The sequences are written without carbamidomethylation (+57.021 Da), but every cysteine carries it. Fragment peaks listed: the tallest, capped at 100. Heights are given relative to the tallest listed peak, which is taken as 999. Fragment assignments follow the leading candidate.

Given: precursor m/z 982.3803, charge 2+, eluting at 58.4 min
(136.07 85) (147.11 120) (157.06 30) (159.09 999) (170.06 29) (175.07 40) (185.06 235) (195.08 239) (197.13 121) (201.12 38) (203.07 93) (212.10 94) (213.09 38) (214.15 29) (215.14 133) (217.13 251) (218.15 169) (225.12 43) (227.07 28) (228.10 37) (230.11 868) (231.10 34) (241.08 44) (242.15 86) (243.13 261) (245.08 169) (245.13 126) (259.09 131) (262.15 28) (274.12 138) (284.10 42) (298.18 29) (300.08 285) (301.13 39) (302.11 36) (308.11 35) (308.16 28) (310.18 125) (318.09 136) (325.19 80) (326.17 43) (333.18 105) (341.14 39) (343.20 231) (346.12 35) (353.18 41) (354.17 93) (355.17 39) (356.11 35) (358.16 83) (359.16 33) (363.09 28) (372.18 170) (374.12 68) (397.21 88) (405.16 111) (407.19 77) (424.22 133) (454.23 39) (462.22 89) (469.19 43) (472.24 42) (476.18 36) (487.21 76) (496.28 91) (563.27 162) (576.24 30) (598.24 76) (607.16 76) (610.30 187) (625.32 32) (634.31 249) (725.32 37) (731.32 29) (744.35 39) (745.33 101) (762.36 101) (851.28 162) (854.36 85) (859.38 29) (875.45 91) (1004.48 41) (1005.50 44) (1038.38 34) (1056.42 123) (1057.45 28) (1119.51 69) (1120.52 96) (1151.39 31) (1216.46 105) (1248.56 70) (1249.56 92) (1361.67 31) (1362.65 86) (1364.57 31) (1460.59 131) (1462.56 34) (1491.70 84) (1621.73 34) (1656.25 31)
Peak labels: imm(W) at 159.09, b3-H2O at 300.08, b2-H2O at 185.06, y4 at 610.30, b3 at 318.09, y3 at 424.22, y11 at 1460.59, y2 at 310.18, y8 at 1056.42, y1 at 147.11, internal PFC at 405.16, y9 at 1216.46, b2 at 203.07, imm(Y) at 136.07, y6 at 854.36, y3-NH3 at 407.19, a2 at 175.07, y5 at 725.32, internal CSD at 363.09
Candidates, best first:
* DSDWPFCSDEDWNYK	99%
Mods: only the fixed ones
Chemical formula: C87H110N20O31S
Precursor mass error: +4.8 ppm
Bonds covered: 11 of 14
Protein match: Fibrinogen alpha chain (FGA, P02671)
Protein positions: 49-63
Taxon: Homo sapiens
Measured neutral mass: 1962.746 Da
Stretches of unproven order: D1-S2, P5-F6, S8-D9
Apparently also in the isolation window: TQLEELEDELQATEDAK (2+, m/z 981.46): y2 at 218.15, b2 at 230.11, y3 at 333.18, b3 at 343.20, y4 at 462.22, b4 at 472.24, y5 at 563.27, y6 at 634.31, y7 at 762.36, y8 at 875.45, y9 at 1004.48, y10 at 1119.51, y11 at 1248.56

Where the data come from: The sample under study is from Homo sapiens. Sample conditions: material: skin, inner arm (sun-protected); extract: cellular fraction (NaCl/CHAPS). Digestion enzyme: trypsin. MS instrument: LTQ Orbitrap Velos.